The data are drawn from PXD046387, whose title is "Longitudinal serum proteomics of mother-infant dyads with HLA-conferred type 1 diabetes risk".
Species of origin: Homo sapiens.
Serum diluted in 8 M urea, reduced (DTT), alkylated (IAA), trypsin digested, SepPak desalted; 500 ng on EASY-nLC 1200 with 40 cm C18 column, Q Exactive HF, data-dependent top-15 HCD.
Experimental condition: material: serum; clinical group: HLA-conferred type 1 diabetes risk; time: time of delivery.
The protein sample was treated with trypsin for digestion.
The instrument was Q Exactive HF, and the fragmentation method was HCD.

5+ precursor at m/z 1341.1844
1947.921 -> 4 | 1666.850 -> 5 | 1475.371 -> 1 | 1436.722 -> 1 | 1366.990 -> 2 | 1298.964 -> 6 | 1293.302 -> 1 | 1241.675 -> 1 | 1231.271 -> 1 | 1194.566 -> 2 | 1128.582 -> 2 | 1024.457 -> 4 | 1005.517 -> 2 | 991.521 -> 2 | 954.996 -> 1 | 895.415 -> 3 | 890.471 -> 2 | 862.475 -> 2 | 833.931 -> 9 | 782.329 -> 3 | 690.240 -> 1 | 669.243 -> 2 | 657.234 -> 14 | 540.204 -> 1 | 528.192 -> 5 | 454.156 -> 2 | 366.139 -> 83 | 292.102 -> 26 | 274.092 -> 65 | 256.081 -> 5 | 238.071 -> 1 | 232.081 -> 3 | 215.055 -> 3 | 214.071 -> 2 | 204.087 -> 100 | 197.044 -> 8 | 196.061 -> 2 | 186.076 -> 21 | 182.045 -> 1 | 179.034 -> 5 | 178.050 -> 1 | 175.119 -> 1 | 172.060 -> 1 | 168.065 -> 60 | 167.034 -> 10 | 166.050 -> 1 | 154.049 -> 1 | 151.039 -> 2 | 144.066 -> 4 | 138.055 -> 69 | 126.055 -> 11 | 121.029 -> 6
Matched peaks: 138.055 [HexNAc fragment], 144.066 [HexNAc fragment], 168.065 [HexNAc-2H2O], 175.119 [y1], 186.076 [HexNAc-H2O], 204.087 [HexNAc], 366.139 [HexHexNAc], 528.192 [Hex2HexNAc], 540.204 [b5], 669.243 [b6], 782.329 [b7], 833.931 [y14^2+], 862.475 [y7], 890.471 [y15^2+], 895.415 [b8], 954.996 [y16^2+], 991.521 [y8], 1005.517 [y17^2+], 1024.457 [b9], 1128.582 [y9], 1194.566 [b11], 1231.271 [Y0^3+], 1241.675 [y10], 1298.964 [Y1^3+], 1666.850 [y14]
Peptide call: ADTHDEILEGLNFNLTEIPEAQIHEGFQELLR with an N-glycan of about 3010 Da, composition not settled [good]